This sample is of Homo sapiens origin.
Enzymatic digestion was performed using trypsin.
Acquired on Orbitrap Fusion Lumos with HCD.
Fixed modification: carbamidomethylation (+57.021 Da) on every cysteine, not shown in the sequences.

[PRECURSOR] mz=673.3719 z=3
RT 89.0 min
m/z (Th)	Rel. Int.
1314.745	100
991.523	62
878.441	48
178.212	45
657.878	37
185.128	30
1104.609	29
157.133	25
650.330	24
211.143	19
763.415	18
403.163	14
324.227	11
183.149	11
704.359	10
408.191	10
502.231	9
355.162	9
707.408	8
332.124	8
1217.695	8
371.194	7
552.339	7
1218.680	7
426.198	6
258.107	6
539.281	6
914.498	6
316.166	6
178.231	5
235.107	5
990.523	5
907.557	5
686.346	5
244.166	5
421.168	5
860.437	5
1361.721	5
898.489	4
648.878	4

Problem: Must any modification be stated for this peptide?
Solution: Yep: a diglycine remnant of ubiquitin on K14.

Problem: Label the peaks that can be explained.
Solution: 408.191 y3+ | 650.330 y4+ | 763.415 y5+ | 878.441 y6+ | 991.523 y7+ | 1104.609 y8+ | 1217.695 y9+ | 1314.745 y10+ | 657.878 y10++ | 707.408 y11++ | 185.128 b2+ | 371.194 b4+ | 704.359 b7+ | 914.498 b9+ | 860.437 y6-H2O+ | 648.878 y10-H2O++ | 686.346 b7-H2O+ | 157.133 a2+ | 183.149 int PL-CO | 211.143 int PL | 235.107 int FS | 258.107 int AAD | 324.227 int PLI | 552.339 int PLIID

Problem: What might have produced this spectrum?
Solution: LAADFSVPLIIDIK[GG]CTK [99%]

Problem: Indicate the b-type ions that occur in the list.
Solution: b2, b4, b7 and b9.

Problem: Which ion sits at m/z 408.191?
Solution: That's y3+ at m/z 408.191, in other words the last 3 residues (CTK), charge 1+.

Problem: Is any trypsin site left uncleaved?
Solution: None.